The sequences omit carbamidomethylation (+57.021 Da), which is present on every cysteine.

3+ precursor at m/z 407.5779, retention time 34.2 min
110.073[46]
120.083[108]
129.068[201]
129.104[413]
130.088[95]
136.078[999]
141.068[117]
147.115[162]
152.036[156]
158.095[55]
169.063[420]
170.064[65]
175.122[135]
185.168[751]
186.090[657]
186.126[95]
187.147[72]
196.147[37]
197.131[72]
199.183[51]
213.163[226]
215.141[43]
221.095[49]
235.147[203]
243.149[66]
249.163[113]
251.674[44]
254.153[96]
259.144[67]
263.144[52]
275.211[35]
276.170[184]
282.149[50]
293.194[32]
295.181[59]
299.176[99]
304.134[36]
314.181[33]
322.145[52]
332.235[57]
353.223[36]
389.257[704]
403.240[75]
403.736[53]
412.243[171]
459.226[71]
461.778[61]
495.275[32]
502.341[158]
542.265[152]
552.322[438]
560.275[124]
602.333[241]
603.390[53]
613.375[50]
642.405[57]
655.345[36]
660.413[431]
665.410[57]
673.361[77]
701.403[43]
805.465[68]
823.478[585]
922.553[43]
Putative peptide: GQLVYGTLGGKK, probability 99%
PTMs: none
Elemental formula: C55H93N15O16
Error: +15.9 ppm
Matched intensity: 72%
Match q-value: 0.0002
Measured neutral mass: 1219.712 Da
Residues the ladder does not order: G1-Q2
Peak annotations: 129.104 = y1-H2O, 130.088 = y1-NH3, 136.078 = Imm-Y, 147.115 = y1, 158.095 = a2, 169.063 = b2-NH3, 185.168 = internal LV-CO, 186.090 = b2, 186.126 = internal GK, 187.147 = internal TL-CO, 197.131 = internal TL-H2O, 213.163 = internal LV, 215.141 = internal TL, 221.095 = internal YG, 235.147 = internal VY-CO, 243.149 = internal GGK, 251.674 = y5++, 263.144 = internal VY, 275.211 = y2, 282.149 = b3-NH3, 293.194 = y6-H2O++, 299.176 = b3, 304.134 = internal YGT-H2O, 322.145 = internal YGT, 332.235 = y3, 389.257 = y4, 403.240 = y8-H2O++, 412.243 = y8++, 461.778 = y9++, 502.341 = y5, 603.390 = y6, 642.405 = y7-H2O, 660.413 = y7, 805.465 = y8-H2O, 823.478 = y8, 922.553 = y9

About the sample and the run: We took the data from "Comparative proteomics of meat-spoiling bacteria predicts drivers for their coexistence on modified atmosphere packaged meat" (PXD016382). Conditions of this sample: material: bacterial cells; medium: meat simulation medium; time: exponential growth phase. The digestion used trypsin. Spectra were recorded on Q Exactive HF-X using HCD fragmentation.